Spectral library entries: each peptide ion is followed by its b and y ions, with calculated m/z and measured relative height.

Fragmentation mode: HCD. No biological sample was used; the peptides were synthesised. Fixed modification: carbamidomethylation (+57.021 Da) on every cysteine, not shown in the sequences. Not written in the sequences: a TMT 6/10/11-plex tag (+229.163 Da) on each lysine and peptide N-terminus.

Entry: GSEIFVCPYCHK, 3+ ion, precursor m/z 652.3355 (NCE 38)
257.17	18	y2 2+
287.19	3	b1
337.19	20	y3 2+
374.22	4	b2
376.28	64	y1
418.72	9	y4 2+
467.24	28	y5 2+
503.27	56	b3
513.33	64	y2
547.26	6	y6 2+
616.35	100	b4
673.37	41	y3
763.42	97	b5
836.43	14	y4
862.49	41	b6
933.48	37	y5
1022.52	12	b7
1093.51	6	y6

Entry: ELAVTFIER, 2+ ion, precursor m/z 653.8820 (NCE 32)
175.12	100	y1
304.16	6	y2
359.21	61	b1
417.25	5	y3
472.30	30	b2
543.33	44	b3
564.31	7	y4
642.40	51	b4
665.36	17	y5
743.45	51	b5
764.43	14	y6
835.47	26	y7
890.52	37	b6
948.55	36	y8
1003.60	19	b7
1132.65	25	b8

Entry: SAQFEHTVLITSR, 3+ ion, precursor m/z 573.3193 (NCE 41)
175.12	33	y1
262.15	7	y2
317.20	12	b1
363.20	12	y3
388.24	35	b2
465.24	24	b6 2+
476.28	19	y4
515.76	11	b7 2+
516.30	100	b3
589.37	38	y5
663.37	51	b4
688.44	36	y6
789.48	40	y7
792.41	69	b5
926.54	10	y8
929.47	1	b6
1055.58	3	y9
1202.65	2	y10

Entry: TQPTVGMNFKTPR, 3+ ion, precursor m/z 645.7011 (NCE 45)
175.12	31	y1
272.17	35	y2
331.22	76	b1
373.22	11	y3
459.28	100	b2
556.33	4	b3
657.38	34	b4
690.39	4	y10 2+
730.48	5	y4
738.91	10	y11 2+
756.45	9	b5
813.47	22	b6
877.55	5	y5
944.51	5	b7
991.59	6	y6
1179.65	15	y8
1278.72	5	y9
1379.77	5	y10
1476.82	6	y11

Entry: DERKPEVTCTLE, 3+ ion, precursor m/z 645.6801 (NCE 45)
148.06	51	y1
261.14	19	y2
315.67	6	b3 2+
345.20	100	b1
474.24	16	b2
494.30	7	b4 2+
542.83	3	b5 2+
607.35	40	b6 2+
630.34	20	b3
656.88	9	b7 2+
707.41	9	b8 2+

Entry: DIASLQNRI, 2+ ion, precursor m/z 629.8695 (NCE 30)
345.20	90	b1
458.28	40	b2
529.32	40	b3
530.30	20	y4
564.32	100	b8 2+
616.35	50	b4
643.39	10	y5
729.43	50	b5
730.42	40	y6
801.46	40	y7
857.49	30	b6
914.54	50	y8
971.54	10	b7

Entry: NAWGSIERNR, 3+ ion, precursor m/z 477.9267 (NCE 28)
175.12	54	y1
223.14	100	y3 2+
289.16	12	y2
344.21	16	b1
387.71	12	y6 2+
415.25	63	b2
416.23	12	y7 2+
445.26	22	y3
509.26	12	y8 2+
544.78	18	y9 2+
572.31	34	b8 2+
574.31	12	y4
601.33	26	b3
629.33	67	b9 2+
658.35	42	b4
745.38	40	b5
987.51	15	b7